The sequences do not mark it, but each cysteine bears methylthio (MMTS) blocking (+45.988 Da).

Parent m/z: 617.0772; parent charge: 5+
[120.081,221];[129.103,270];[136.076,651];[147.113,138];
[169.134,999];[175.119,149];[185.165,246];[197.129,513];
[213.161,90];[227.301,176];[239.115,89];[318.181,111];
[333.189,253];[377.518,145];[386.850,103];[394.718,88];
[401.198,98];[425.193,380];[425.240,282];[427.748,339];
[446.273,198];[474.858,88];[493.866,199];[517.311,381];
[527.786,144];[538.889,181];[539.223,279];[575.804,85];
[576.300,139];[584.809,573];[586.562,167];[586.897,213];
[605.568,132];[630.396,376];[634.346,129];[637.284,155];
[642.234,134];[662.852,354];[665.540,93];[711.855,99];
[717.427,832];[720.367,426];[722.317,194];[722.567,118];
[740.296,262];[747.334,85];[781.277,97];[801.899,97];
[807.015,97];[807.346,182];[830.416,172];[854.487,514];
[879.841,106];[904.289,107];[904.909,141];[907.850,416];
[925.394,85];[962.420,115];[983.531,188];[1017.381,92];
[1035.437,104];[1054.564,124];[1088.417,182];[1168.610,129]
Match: PVLDTHGWDHDCGYDGVNAEHSLALASR 99%
Formula: C131H193N39O44S2 | Theoretical neutral mass: 3080.3505 Da | Precursor error: -0.3 ppm | Explained intensity: 78% | Cleavages seen: 20 of 27 | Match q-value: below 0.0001
Fragment annotation: 136.076 is immonium Y, 169.134 is a2+, 175.119 is y1+, 185.165 is int VL-CO, 197.129 is b2+, 213.161 is int VL, 239.115 is int TH, 333.189 is y3+, 386.850 is b10+++, 425.193 is b11+++, 425.240 is b4+, 427.748 is y8++, 446.273 is y4+, 474.858 is b12+++, 493.866 is b13+++, 517.311 is y5+, 527.786 is y10++, 575.804 is y11-H2O++, 576.300 is y11-NH3++, 584.809 is y11++, 586.562 is b15+++, 586.897 is b15+++ isotope, 605.568 is b16+++, 630.396 is y6+, 634.346 is y12++, 637.284 is b11++, 662.852 is y13++, 711.855 is y14-NH3++, 717.427 is y7+, 720.367 is b7+, 740.296 is b13++, 801.899 is y15++, 807.015 is y22+++, 807.346 is y22+++ isotope, 830.416 is y16++, 854.487 is y8+, 904.909 is y17++, 907.850 is b16++, 962.420 is y18++, 983.531 is y9+, 1054.564 is y10+, 1168.610 is y11+

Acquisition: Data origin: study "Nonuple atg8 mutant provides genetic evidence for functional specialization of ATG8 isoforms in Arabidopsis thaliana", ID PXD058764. Organism of origin: Arabidopsis thaliana. The sample: strain: Col-0; material: seedlings, 7-day-old; extract: streptavidin pull-down of biotinylated proteins, on-bead trypsin digest. enzyme=trypsin. For these measurements the instrument was Orbitrap Exploris 480 and fragmentation was done by HCD.